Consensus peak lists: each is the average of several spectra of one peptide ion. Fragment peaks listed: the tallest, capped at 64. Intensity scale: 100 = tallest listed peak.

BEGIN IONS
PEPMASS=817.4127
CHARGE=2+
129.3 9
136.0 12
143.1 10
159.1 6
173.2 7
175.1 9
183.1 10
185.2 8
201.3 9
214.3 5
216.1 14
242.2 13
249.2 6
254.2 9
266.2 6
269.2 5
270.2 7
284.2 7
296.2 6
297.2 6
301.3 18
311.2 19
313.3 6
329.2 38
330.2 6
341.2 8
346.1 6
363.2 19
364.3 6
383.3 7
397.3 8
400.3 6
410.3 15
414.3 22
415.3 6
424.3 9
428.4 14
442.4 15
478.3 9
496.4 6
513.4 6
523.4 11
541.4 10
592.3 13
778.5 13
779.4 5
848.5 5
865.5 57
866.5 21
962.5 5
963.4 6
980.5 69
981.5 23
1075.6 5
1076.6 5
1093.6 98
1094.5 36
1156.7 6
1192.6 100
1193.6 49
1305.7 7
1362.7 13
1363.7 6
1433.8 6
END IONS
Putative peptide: LSAGIVLDSWNDTSR
Assignment confidence: 99%
PTMs: none
Molecular formula: C70H112N20O25
Calculated mass: 1632.8107 Da
Explained intensity: 79%
Bonds covered: 12 of 14
Residues the ladder does not order: L1-S2, T13-S14
Peak annotations:
175.1: y1
363.2: y3
478.3: y4
592.3: y5
778.5: y6
865.5: y7
980.5: y8
1093.6: y9
1192.6: y10
1305.7: y11
1362.7: y12
1433.8: y13
201.3: b2
329.2: b4
442.4: b5
541.4: b6
1156.7: b11
848.5: y7-NH3
962.5: y8-H2O
963.4: y8-NH3
1075.6: y9-H2O
183.1: b2-H2O
254.2: b3-H2O
311.2: b4-H2O
424.3: b5-H2O
523.4: b6-H2O
173.2: a2
301.3: a4
414.3: a5
513.4: a6
159.1: imm W
364.3: y3 13C
779.4: y6 13C
866.5: y7 13C
981.5: y8 13C
1094.5: y9 13C
1193.6: y10 13C
1363.7: y12 13C

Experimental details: Material from Zea mays was analysed. For these spectra the fragmentation method was HCD. Fragment tolerance: 0.5 m/z.